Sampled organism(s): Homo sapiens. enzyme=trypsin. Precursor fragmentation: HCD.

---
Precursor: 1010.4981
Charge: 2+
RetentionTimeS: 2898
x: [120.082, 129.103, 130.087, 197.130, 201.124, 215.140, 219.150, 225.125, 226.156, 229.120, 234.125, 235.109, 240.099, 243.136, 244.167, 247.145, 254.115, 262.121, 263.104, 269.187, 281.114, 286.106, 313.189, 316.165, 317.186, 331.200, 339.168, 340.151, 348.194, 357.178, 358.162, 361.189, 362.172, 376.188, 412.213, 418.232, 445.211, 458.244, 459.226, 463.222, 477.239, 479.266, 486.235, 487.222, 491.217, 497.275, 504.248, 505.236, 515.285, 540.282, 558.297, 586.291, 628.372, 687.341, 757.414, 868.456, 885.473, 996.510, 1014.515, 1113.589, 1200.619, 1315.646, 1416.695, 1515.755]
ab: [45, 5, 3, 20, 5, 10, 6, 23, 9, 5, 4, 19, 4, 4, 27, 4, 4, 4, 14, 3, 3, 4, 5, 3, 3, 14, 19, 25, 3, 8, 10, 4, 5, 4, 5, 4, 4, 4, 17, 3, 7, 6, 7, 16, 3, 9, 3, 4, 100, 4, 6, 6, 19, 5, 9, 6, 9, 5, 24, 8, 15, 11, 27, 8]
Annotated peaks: 244.167 [y2] | 331.200 [y3] | 418.232 [y4] | 515.285 [y5] | 628.372 [y6] | 757.414 [y7] | 885.473 [y8] | 1014.515 [y9] | 1113.589 [y10] | 1200.619 [y11] | 1315.646 [y12] | 1416.695 [y13] | 1515.755 [y14] | 243.136 [b2] | 358.162 [b3] | 505.236 [b4] | 129.103 [y1-H2O] | 130.087 [y1-NH3] | 226.156 [y2-H2O] | 313.189 [y3-H2O] | 497.275 [y5-H2O] | 996.510 [y9-H2O] | 225.125 [b2-H2O] | 340.151 [b3-H2O] | 487.222 [b4-H2O] | 586.291 [b5-H2O] | 687.341 [b6-H2O] | 215.140 [a2] | 477.239 [a4] | 201.124 [internal VT] | 219.150 [internal FV-CO] | 229.120 [internal LN(deam)] | 235.109 [internal N(deam)F-CO] | 247.145 [internal FV] | 263.104 [internal N(deam)F] | 339.168 [internal VEQ-H2O] | 348.194 [internal FVT] | 357.178 [internal VEQ] | 362.172 [internal N(deam)FV] | 376.188 [internal LN(deam)F] | 463.222 [internal N(deam)FVT] | 120.082 [immonium F]
Potential peptides: {"ELN(deam)FVTDSVEQELPSSPK": "very likely", "ELNFVTDSVEQELPSSPK selected as M+1": "long shot"}
The 1 Da shift has two readings: isotope or deamidation.
Modifications: deamidation on N3
Formula: C88H138N20O34
Intensity explained: 82%
Protein's organism: Homo sapiens
Precursor neutral mass: 2018.982 Da
Stretches of unproven order: E1-L2, P17-K18